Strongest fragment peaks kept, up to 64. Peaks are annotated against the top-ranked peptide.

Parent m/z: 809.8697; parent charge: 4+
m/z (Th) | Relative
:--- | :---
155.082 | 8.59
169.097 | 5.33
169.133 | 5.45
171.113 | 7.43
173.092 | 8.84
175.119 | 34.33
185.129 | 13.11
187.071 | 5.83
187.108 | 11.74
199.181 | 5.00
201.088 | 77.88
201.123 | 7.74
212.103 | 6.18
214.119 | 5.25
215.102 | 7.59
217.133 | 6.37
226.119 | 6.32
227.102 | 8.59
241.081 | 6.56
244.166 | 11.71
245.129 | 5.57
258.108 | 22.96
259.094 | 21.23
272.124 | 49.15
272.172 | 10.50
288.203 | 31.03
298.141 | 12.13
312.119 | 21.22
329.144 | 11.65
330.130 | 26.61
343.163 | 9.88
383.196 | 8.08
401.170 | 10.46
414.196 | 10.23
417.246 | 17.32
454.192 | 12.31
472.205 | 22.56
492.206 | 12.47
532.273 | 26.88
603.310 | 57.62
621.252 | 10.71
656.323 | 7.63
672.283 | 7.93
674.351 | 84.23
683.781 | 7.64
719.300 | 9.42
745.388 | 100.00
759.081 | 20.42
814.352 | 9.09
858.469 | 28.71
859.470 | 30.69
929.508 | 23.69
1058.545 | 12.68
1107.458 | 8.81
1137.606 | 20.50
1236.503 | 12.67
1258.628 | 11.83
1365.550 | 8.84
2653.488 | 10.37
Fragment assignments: 175.119: y1, 288.203: y2, 417.246: y3, 532.273: y4, 603.310: y5, 674.351: y6, 745.388: y7, 858.469: y8, 929.508: y9, 1058.545: y10, 1258.628: y12, 258.108: b3, 329.144: b4, 492.206: b5, 621.252: b6, 1107.458: b12, 1236.503: b13, 1365.550: b14, 173.092: EA-CO internal, 185.129: AL internal, 187.071: GE internal, 201.088: EA internal, 214.119: AAA internal, 241.081: EE-H2O internal, 259.094: EE internal, 272.124: AAE internal, 312.119: AEE-H2O internal, 330.130: AEE internal, 343.163: AAEA internal, 401.170: AAEE internal, 859.470: y8+i
ID: AGEAYEGAESAAEEAAEAAEAAEEALAAADELR (90%)
Mods: none | Precursor mass error: +6.8 ppm | Explained intensity: 75% | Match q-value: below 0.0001 | From protein: Chromosome partition protein Smc (smc, Q5LNH7) | Organism: Ruegeria pomeroyi | Observed mass: 3235.450 Da | Order not fixed by the main ion series: A1-E3, G7-A12, A15-A21, A22-E23

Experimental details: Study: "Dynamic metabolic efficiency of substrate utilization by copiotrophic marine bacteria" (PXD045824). Species listed for the study: Alteromonas macleodii and Ruegeria pomeroyi DSS-3. Recorded for this sample: strain: DSS-3; material: cells; medium: acetate. Protein digestion was performed with trypsin. The measurements were made on Orbitrap Fusion.